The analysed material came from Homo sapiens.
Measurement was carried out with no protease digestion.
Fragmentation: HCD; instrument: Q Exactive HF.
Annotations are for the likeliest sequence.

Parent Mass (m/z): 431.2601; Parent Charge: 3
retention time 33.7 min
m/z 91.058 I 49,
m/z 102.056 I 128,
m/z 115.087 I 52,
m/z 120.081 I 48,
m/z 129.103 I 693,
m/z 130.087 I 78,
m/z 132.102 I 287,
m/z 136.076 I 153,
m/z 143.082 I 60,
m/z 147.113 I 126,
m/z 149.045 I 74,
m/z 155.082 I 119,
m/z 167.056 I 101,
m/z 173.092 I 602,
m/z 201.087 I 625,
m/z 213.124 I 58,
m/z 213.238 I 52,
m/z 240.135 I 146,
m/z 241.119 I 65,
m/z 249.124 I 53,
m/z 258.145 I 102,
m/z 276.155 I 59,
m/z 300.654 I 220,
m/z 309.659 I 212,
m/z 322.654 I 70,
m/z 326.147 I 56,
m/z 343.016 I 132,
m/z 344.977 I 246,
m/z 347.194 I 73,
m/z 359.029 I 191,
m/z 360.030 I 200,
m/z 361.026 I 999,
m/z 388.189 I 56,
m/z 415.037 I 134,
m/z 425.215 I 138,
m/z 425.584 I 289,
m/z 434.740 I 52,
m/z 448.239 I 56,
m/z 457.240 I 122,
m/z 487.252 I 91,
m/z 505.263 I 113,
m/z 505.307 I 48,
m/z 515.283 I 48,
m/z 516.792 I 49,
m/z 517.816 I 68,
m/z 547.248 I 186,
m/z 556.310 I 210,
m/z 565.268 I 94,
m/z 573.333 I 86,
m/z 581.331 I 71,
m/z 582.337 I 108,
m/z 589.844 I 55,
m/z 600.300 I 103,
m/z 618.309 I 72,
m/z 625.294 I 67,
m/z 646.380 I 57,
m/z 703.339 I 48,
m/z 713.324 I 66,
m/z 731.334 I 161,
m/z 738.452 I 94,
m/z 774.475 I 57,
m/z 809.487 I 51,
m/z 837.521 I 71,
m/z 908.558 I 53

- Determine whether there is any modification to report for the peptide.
  No modifications to list.

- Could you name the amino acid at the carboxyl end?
  L/I (leucine or isoleucine).

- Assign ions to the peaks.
  132.102,y1
774.475,y6
517.816,y8++
582.337,y9++
258.145,b2
516.792,b8++
573.333,y9-H2O++
240.135,b2-H2O
241.119,b2-NH3
388.189,b3-NH3
425.584,precursor-NH3+++
102.056,Imm-E
120.081,Imm-F

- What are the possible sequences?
  KEFLKEKEKL
Posterior probability: 99%
Other contenders: none

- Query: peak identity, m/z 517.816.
  m/z 517.816: y8++, the last 8 residues (FLKEKEKL), charge 2+.

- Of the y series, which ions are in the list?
  y1, y6, y8 and y9.

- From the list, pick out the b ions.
  b2 and b8.

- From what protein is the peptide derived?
  Angiomotin-like protein 1 (AMOTL1, Q8IY63), residues 551 to 560.